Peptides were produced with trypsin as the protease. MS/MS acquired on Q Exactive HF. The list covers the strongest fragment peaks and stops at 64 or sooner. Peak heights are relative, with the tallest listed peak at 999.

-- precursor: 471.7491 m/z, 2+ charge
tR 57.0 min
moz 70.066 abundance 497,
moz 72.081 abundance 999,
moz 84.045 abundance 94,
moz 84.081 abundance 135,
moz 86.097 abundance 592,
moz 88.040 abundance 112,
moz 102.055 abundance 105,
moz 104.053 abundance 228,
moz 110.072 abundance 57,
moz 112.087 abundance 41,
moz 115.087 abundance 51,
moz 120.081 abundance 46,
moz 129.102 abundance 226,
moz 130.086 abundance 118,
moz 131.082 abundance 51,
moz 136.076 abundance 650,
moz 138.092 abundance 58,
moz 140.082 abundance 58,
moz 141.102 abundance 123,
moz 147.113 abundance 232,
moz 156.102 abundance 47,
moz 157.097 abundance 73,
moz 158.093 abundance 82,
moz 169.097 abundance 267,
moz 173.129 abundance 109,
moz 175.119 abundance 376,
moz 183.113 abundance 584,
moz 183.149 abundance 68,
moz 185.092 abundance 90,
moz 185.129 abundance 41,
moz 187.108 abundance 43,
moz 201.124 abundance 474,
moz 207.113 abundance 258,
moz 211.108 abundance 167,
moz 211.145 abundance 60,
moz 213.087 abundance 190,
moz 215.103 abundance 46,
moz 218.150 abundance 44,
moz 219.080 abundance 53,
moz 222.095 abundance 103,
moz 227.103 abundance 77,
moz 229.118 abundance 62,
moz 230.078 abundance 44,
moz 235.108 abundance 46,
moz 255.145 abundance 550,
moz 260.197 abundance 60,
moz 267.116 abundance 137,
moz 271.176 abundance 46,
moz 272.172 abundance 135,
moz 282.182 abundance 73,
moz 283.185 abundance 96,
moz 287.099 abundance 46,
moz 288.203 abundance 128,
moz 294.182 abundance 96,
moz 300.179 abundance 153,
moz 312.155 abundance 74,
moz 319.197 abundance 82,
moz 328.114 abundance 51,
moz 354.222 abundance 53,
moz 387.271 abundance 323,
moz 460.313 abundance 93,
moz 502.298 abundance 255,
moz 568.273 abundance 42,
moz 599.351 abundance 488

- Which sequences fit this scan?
  EVDPDVLR
Match confidence: 0.99
Also possible: none close

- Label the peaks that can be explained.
  imm V at 72.081; imm L/I at 86.097; imm P at 70.066; y5 at 599.351; a2 at 201.124; y1 at 175.119; y3 at 387.271; y4 at 502.298; int. DP at 213.087; b2-H2O at 211.108; y5^2+ at 300.179; y2 at 288.203; imm D at 88.040; a1 at 102.055; imm E-H2O at 84.045; int. DP-CO at 185.092; y1-NH3 at 158.093; int. VDP at 312.155; b2 at 229.118; int. DPD at 328.114; int. VD at 215.103; y2-NH3 at 271.176; int. VD-CO at 187.108; imm R-NH3 at 112.087

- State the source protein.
  Cysteine--tRNA ligase (cysS, Q932G0), residues 282 to 289.

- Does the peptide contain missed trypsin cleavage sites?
  No missed sites.

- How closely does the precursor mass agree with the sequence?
  That is an error of +1.9 ppm, since the calculated m/z is 471.7482.

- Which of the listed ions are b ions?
  b2.